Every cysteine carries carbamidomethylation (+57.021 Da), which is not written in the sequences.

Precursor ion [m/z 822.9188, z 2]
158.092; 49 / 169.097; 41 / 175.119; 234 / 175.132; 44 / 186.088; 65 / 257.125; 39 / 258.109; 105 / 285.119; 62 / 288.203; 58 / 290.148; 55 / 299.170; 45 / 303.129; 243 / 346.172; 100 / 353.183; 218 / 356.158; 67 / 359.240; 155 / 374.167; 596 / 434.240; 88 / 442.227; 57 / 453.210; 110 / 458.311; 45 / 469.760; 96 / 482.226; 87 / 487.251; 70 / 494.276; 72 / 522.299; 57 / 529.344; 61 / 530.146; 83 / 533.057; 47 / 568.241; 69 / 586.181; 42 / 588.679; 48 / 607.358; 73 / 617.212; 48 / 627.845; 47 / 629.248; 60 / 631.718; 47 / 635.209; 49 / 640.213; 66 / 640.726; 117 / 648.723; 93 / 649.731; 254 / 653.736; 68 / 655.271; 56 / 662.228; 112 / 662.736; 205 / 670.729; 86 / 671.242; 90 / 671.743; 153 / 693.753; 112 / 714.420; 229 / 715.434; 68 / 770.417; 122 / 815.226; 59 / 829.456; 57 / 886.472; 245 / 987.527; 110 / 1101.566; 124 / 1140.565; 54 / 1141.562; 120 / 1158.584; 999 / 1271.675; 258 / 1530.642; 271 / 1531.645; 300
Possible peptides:
* STNAIGNTGDGQAVALR [99%]
Mods: none
Chemical formula: C66H113N23O26
Monoisotopic mass: 1643.8227 Da
Precursor error: +0.2 ppm
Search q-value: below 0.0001
Fragment annotation: 158.092 = y1-NH3, 175.119 = y1, 186.088 = int NA, 257.125 = int GQA, 285.119 = b3-H2O, 288.203 = y2, 299.170 = int NAI, 303.129 = b3, 346.172 = a4, 356.158 = b4-H2O, 359.240 = y3, 374.167 = b4, 458.311 = y4, 487.251 = b5, 529.344 = y5, 714.420 = y7, 829.456 = y8, 886.472 = y9, 987.527 = y10, 1101.566 = y11, 1140.565 = y12-H2O, 1141.562 = y12-NH3, 1158.584 = y12, 1271.675 = y13

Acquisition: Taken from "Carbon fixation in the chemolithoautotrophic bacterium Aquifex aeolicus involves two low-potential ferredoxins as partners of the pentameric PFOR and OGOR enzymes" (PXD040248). Organism: Aquifex aeolicus. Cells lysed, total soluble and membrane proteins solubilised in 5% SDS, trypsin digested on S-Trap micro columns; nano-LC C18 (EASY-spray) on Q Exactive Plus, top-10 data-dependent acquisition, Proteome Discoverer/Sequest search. The peptides come from proteins digested with trypsin. MS/MS fragmentation: HCD.